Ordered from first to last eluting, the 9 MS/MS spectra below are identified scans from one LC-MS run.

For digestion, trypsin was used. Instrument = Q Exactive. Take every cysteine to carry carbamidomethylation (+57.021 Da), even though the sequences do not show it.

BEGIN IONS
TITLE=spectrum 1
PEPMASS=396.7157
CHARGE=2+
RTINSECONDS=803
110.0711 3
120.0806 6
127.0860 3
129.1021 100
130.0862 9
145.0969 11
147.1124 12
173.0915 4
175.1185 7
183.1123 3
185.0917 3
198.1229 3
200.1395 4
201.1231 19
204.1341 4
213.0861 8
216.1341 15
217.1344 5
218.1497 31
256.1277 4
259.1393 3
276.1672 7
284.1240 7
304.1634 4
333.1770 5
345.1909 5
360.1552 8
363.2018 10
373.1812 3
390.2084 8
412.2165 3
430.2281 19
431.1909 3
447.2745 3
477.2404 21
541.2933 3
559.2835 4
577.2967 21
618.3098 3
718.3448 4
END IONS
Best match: SKFPDAK - confident, 99%
Theoretical neutral mass: 791.4178 Da
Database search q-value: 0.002
Precursor neutral mass: 791.417 Da
Peak annotations: y1 (147.1124), y2 (218.1497), y3 (333.1770), y4 (430.2281), y5 (577.2967), b2 (216.1341), b3 (363.2018), y1-H2O (129.1021), y1-NH3 (130.0862), y2-H2O (200.1395), y2-NH3 (201.1231), y4-H2O (412.2165), y5-H2O (559.2835), b2-H2O (198.1229), b3-H2O (345.1909), int. PD-CO (185.0917), int. PD (213.0861), int. PDA (284.1240), int. FPD (360.1552), int. FPDA (431.1909), immonium F (120.0806)

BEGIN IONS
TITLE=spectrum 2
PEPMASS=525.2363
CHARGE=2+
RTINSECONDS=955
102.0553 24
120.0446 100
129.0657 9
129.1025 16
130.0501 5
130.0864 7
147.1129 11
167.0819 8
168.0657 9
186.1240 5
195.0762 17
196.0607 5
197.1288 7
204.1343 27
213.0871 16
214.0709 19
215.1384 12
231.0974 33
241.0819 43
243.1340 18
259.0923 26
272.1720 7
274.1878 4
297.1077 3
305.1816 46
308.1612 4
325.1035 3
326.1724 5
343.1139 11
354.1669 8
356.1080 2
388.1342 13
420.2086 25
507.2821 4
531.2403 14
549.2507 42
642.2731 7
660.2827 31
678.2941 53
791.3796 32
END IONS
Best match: EELEEDTGK - confident, 99%
Theoretical neutral mass: 1048.4560 Da
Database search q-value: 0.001
Precursor neutral mass: 1048.458 Da
Peak annotations: y1 (147.1129), y2 (204.1343), y3 (305.1816), y4 (420.2086), y5 (549.2507), y6 (678.2941), y7 (791.3796), b2 (259.0923), y1-H2O (129.1025), y1-NH3 (130.0864), y2-H2O (186.1240), y5-H2O (531.2403), y6-H2O (660.2827), b2-H2O (241.0819), b3-H2O (354.1669), a1 (102.0553), a2 (231.0974), int. EL-CO (215.1384), int. EL (243.1340)

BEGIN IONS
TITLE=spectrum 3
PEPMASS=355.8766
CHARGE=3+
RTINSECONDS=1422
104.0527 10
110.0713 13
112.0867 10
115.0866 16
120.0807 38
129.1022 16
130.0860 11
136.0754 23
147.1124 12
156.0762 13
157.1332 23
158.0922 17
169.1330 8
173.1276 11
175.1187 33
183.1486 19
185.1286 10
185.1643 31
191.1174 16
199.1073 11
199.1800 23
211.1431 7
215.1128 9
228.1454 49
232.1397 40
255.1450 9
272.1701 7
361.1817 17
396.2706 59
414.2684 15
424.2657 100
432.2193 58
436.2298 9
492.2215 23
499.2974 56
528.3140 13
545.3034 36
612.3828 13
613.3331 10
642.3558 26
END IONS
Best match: RAPVPLAEGR - confident, 99%
Theoretical neutral mass: 1064.6091 Da
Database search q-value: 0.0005
Precursor neutral mass: 1064.608 Da
Peak annotations: y1 (175.1187), y2 (232.1397), y3 (361.1817), y4 (432.2193), y5 (545.3034), y6 (642.3558), b2 (228.1454), b4 (424.2657), y1-NH3 (158.0922), y2-NH3 (215.1128), a4 (396.2706), int. LA-CO (157.1332), int. PL-CO (183.1486), int. LA (185.1286), int. PL (211.1431), immonium R-NH3 (112.0867)

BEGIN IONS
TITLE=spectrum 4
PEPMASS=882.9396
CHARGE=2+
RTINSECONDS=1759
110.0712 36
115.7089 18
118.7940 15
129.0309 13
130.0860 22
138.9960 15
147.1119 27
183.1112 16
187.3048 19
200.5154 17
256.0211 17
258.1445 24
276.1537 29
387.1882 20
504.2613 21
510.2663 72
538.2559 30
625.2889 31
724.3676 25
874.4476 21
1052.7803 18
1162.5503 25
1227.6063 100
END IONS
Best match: VAETHPGAQVGDVVEEK - fairly confident, 90%
Theoretical neutral mass: 1763.8690 Da
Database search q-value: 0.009
Precursor neutral mass: 1763.865 Da
Peak annotations: y1 (147.1119), y2 (276.1537), y4 (504.2613), y8 (874.4476), y12 (1227.6063), b5 (538.2559), b12 (1162.5503), y1-NH3 (130.0860), y2-H2O (258.1445), y3-H2O (387.1882), y14-H2O(2+) (724.3676), a5 (510.2663), immonium H (110.0712)

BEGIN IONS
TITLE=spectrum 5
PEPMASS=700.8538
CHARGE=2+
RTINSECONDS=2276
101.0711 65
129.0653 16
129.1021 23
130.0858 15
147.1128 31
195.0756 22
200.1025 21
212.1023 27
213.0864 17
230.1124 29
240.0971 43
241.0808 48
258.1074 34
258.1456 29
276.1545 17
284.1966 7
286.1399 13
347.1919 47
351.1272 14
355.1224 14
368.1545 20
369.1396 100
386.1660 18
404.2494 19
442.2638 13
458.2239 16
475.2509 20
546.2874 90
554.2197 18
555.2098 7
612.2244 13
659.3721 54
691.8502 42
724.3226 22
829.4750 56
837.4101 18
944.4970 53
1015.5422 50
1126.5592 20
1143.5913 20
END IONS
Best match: QEQADGLIAQAEK - confident, 99%
Theoretical neutral mass: 1399.6943 Da
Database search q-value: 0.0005
Precursor neutral mass: 1399.693 Da
Peak annotations: y1 (147.1128), y2 (276.1545), y3 (347.1919), y4 (475.2509), y5 (546.2874), y6 (659.3721), y8 (829.4750), y9 (944.4970), y10 (1015.5422), y11 (1143.5913), b2 (258.1074), b3 (386.1660), y1-H2O (129.1021), y1-NH3 (130.0858), y2-H2O (258.1456), y4-NH3 (458.2239), y11-NH3 (1126.5592), b2-H2O (240.0971), b2-NH3 (241.0808), b3-H2O (368.1545), b3-NH3 (369.1396), b5-H2O (554.2197), b5-NH3 (555.2098), b6-NH3 (612.2244), b7-H2O (724.3226), b8-H2O (837.4101), a1 (101.0711), a2 (230.1124), p-H2O(2+) (691.8502), int. QA (200.1025), int. GLI (284.1966), int. DGL (286.1399)

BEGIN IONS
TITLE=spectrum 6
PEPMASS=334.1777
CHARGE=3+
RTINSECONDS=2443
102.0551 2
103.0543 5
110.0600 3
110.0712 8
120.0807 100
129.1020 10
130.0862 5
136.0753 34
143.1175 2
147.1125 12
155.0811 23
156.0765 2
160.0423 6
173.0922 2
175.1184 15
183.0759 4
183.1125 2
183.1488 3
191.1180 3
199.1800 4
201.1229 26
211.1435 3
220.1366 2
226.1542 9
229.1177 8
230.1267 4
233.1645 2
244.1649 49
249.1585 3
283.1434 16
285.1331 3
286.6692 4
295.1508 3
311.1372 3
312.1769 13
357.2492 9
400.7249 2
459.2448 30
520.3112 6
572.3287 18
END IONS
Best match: EADLLFHR - confident, 99%
Theoretical neutral mass: 999.5138 Da
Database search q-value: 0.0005
Precursor neutral mass: 999.511 Da
Peak annotations: y1 (175.1184), y2 (312.1769), y3 (459.2448), y3(2+) (230.1267), y4 (572.3287), y4(2+) (286.6692), y6(2+) (400.7249), y2-NH3 (295.1508), b2-H2O (183.0759), a1 (102.0551), a2 (173.0922), int. DL-CO (201.1229), int. DL (229.1177), int. FH (285.1331), immonium H (110.0712), immonium F (120.0807)

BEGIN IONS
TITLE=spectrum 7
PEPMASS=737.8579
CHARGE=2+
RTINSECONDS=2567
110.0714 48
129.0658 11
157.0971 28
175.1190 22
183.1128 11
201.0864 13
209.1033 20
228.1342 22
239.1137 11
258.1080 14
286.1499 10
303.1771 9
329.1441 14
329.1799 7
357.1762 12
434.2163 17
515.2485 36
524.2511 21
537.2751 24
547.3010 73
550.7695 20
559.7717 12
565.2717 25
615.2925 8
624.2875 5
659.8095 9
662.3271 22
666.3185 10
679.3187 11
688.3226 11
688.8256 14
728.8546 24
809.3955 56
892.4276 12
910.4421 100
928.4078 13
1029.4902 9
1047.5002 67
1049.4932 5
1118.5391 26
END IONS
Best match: VGAEAHTFDIMQR - confident, 99%
Theoretical neutral mass: 1473.7034 Da
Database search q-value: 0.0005
Precursor neutral mass: 1473.701 Da
Peak annotations: y1 (175.1190), y2 (303.1771), y3 (434.2163), y4 (547.3010), y5 (662.3271), y6 (809.3955), y7 (910.4421), y8 (1047.5002), y8(2+) (524.2511), y9 (1118.5391), y9(2+) (559.7717), y10(2+) (624.2875), y11(2+) (659.8095), y12(2+) (688.3226), b2 (157.0971), b3 (228.1342), b4 (357.1762), b6 (565.2717), b7 (666.3185), b9 (928.4078), y2-NH3 (286.1499), y7-H2O (892.4276), y8-H2O (1029.4902), y8-H2O(2+) (515.2485), y9-H2O(2+) (550.7695), y10-H2O(2+) (615.2925), y12-H2O(2+) (679.3187), a4 (329.1799), a6 (537.2751), p-H2O(2+) (728.8546), int. GA (129.0658), int. AE (201.0864), int. AH (209.1033), int. HT (239.1137), int. GAE (258.1080), int. GAEA (329.1441), immonium H (110.0714), y12(2+) iso1 (688.8256)

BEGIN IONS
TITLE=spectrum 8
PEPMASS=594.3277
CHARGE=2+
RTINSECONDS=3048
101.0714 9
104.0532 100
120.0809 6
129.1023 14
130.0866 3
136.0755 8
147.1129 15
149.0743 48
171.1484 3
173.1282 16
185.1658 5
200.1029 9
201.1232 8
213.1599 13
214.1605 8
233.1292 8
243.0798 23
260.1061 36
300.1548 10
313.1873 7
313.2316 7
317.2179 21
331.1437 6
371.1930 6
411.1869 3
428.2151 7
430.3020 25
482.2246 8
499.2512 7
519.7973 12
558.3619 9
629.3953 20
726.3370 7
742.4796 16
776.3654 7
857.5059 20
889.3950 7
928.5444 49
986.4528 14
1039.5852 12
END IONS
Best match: MQADLAQIGLK - confident, 99%
Theoretical neutral mass: 1186.6380 Da
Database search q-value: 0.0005
Precursor neutral mass: 1186.641 Da
Peak annotations: y1 (147.1129), y3 (317.2179), y4 (430.3020), y5 (558.3619), y6 (629.3953), y7 (742.4796), y8 (857.5059), y9 (928.5444), b2 (260.1061), b3 (331.1437), y1-H2O (129.1023), y1-NH3 (130.0866), y10-NH3 (1039.5852), y10-H2O(2+) (519.7973), b2-NH3 (243.0798), int. QA (200.1029), int. ADL (300.1548), int. LAQ (313.1873), int. ADLA (371.1930), int. QADL (428.2151), immonium Q (101.0714), immonium M (104.0532)

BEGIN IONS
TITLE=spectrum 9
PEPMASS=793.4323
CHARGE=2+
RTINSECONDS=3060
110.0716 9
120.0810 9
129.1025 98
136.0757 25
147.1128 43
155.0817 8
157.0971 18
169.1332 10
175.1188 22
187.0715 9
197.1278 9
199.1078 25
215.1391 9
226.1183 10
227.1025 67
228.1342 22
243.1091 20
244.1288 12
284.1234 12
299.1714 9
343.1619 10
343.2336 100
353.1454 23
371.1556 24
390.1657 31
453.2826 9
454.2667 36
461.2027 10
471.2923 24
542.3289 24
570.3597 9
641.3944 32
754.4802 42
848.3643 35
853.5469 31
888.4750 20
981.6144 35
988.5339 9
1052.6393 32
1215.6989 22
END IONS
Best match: SGPEYAQVLAVQPVK - confident, 99%
Theoretical neutral mass: 1584.8512 Da
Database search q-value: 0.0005
Precursor neutral mass: 1584.850 Da
Peak annotations: y1 (147.1128), y3 (343.2336), y4 (471.2923), y5 (570.3597), y6 (641.3944), y7 (754.4802), y8 (853.5469), y9 (981.6144), y10 (1052.6393), y11 (1215.6989), b4 (371.1556), y1-H2O (129.1025), y4-H2O (453.2826), y4-NH3 (454.2667), b4-H2O (353.1454), a4 (343.1619), int. GP (155.0817), int. PV-CO (169.1332), int. PV (197.1278), int. PE-CO (199.1078), int. QP (226.1183), int. PE (227.1025), int. QV (228.1342), int. GPE (284.1234), int. AQV (299.1714), int. PEY (390.1657), int. PEYA (461.2027), immonium Y (136.0757)